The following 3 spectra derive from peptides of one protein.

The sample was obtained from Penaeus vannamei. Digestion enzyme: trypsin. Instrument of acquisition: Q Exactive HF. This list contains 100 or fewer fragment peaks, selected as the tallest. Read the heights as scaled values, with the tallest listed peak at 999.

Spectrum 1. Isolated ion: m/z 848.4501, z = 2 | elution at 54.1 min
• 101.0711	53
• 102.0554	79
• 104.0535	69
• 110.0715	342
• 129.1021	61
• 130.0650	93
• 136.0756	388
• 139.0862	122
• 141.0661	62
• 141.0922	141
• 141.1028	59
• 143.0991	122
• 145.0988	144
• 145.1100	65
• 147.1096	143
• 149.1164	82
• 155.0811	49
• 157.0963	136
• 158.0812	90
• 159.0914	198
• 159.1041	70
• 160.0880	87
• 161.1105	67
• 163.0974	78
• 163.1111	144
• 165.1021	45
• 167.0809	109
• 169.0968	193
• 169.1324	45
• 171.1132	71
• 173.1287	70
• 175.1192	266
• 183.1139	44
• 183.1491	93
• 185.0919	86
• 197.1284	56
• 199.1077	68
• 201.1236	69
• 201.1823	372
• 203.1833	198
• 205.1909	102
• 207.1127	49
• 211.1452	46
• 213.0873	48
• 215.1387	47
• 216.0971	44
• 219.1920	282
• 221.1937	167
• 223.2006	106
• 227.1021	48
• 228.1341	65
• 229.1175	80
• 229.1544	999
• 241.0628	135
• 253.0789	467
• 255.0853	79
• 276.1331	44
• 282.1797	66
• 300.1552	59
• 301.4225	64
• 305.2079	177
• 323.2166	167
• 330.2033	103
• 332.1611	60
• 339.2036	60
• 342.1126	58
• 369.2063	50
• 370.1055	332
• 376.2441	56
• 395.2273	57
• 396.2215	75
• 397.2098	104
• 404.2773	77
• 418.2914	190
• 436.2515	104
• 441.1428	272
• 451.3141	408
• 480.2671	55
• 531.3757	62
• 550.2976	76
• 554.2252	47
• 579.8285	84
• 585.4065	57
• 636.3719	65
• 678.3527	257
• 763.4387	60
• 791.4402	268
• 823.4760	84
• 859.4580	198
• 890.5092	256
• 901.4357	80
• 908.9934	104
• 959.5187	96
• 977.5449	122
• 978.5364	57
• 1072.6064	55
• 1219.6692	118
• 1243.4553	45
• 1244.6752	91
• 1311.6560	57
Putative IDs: {"(+304.21)-MNQIVSLEM(+15.99)TPL": "very strong, 99%"}
Marked peaks: 229.1544 is y2+ | 791.4402 is b4+ | 678.3527 is b3+ | 890.5092 is b5+ | 977.5449 is b6+ | 1219.6692 is b8+ | 436.2515 is b1+ | 330.2033 is y3+ | 102.0554 is imm. E | 550.2976 is b2+ | 104.0535 is imm. M | 1072.6064 is b7-H2O+ | 101.0711 is imm. Q | 211.1452 is y2-H2O+

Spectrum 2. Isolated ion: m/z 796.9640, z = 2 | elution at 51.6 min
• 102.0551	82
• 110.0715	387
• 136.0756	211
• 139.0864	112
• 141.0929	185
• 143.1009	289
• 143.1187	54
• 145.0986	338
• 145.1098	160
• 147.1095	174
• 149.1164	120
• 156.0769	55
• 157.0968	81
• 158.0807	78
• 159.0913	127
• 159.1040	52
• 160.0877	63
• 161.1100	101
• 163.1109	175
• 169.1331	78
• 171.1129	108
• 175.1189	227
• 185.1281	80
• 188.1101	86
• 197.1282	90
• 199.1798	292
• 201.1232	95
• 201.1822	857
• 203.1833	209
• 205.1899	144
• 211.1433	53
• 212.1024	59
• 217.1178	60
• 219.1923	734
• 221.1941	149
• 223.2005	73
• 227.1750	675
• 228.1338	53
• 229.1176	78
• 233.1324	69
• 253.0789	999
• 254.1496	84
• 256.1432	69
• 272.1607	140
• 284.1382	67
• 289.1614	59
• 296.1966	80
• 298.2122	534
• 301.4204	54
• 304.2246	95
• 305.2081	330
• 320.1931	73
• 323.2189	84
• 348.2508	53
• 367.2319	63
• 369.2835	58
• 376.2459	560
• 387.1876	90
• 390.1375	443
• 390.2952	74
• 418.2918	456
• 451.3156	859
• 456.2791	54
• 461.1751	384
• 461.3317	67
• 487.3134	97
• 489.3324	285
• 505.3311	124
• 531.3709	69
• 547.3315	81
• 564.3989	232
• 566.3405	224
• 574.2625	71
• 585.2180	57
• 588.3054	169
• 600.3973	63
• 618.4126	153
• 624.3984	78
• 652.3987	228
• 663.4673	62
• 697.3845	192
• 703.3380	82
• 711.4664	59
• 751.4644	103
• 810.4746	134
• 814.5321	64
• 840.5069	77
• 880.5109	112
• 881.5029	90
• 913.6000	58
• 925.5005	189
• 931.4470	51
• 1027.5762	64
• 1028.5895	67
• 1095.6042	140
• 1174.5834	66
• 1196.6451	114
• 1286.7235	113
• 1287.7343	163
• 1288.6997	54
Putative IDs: {"LLAVTGLDLMDK(+304.21)": "very strong, 99%"}
Marked peaks: 451.3156 is y1+ | 227.1750 is b2+ | 298.2122 is b3+ | 199.1798 is a2+ | 566.3405 is y2+ | 697.3845 is y3+ | 925.5005 is y5+ | 272.1607 is internal AVT | 1095.6042 is y7+ | 810.4746 is y4+ | 1196.6451 is y8+ | 387.1876 is internal TGLD | 254.1496 is internal AVT-H2O | 1027.5762 is b10+

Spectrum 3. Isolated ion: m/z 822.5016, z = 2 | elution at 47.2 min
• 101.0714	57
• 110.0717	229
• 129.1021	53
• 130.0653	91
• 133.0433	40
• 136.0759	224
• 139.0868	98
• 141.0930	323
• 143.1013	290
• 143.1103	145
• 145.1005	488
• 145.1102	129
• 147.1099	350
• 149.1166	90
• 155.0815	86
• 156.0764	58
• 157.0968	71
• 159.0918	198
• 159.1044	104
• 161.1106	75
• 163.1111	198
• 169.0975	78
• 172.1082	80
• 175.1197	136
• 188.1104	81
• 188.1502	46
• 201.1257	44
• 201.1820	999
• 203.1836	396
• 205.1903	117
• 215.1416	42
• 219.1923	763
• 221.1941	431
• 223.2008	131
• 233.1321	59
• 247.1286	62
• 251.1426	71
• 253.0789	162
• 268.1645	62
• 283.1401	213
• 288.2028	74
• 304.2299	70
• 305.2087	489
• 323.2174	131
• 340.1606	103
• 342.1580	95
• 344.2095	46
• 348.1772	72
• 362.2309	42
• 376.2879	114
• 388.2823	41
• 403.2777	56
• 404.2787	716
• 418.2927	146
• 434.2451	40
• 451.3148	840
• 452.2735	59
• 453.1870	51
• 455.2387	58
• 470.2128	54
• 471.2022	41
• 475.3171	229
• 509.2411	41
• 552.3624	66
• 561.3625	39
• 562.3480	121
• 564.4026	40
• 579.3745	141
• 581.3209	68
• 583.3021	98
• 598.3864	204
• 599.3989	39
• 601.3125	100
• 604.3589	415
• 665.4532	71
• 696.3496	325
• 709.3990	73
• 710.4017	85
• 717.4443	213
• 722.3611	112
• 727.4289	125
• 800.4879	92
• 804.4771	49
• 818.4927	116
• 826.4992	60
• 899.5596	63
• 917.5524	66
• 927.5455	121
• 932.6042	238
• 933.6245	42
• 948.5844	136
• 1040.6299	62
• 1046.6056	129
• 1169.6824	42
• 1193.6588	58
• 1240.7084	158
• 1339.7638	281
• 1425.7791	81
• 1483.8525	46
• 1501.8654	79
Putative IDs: {"(+304.21)-VAEITVEFK(+304.21)": "strong, 90%"}
Marked peaks: 451.3148 is y1+ | 404.2787 is b1+ | 604.3589 is b3+ | 475.3171 is b2+ | 717.4443 is b4+ | 598.3864 is y2+ | 1240.7084 is y8+ | 1046.6056 is b7+ | 727.4289 is y3+ | 927.5455 is y5+ | 818.4927 is b5+ | 376.2879 is a1+ | 800.4879 is b5-H2O+ | 710.4017 is y3-NH3+ | 917.5524 is b6+ | 899.5596 is b6-H2O+ | 1040.6299 is y6+ | 826.4992 is y4+ | 1193.6588 is b8+ | 1169.6824 is y7+

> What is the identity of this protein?
Fibronectin type-III domain-containing protein (C7M84_009145, A0A3R7PHX2).